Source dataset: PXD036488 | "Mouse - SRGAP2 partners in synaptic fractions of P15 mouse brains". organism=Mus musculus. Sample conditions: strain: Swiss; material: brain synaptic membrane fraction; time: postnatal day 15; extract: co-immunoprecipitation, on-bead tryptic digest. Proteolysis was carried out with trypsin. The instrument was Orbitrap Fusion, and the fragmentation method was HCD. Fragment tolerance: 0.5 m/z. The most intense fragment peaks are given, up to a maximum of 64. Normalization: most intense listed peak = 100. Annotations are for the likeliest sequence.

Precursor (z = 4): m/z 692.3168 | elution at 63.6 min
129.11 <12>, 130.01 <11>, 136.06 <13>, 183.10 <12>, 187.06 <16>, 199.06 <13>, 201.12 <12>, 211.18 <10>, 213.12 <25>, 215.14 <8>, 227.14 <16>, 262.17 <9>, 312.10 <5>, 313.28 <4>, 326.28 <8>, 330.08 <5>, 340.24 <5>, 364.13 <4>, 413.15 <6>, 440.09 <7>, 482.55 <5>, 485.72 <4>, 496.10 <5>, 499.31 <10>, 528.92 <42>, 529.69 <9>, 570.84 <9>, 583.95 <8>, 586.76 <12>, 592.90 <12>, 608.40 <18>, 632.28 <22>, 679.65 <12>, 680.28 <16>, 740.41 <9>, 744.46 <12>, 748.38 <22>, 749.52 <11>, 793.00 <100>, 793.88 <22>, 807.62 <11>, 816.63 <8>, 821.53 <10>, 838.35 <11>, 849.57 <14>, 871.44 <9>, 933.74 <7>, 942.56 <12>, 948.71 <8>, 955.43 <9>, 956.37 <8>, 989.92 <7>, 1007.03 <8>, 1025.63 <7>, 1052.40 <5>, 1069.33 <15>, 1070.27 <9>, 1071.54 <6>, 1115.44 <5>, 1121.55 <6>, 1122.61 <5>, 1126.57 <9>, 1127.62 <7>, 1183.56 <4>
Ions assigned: 312.10: y2, 440.09: y3, 1025.63: y8, 586.76: y9²⁺, 744.46: y11²⁺, 793.00: y12²⁺, 528.92: y12³⁺, 849.57: y13²⁺, 942.56: y15²⁺, 1007.03: y16²⁺, 1071.54: y17²⁺, 496.10: b4, 1069.33: b9, 871.44: b14²⁺, 364.13: b3-H2O, 1052.40: b9-NH3, 680.28: y5-NH3 or y10²⁺, 136.06: imm(Y), 1070.27: b9 13C
Peptide: YAFNEEEGELPEWFAQEEKQHR
P(correct): 99%
PTMs: none
Molecular formula: C124H172N32O41
Calculated monoisotopic mass: 2765.2358 Da
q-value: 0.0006
Species: Mus musculus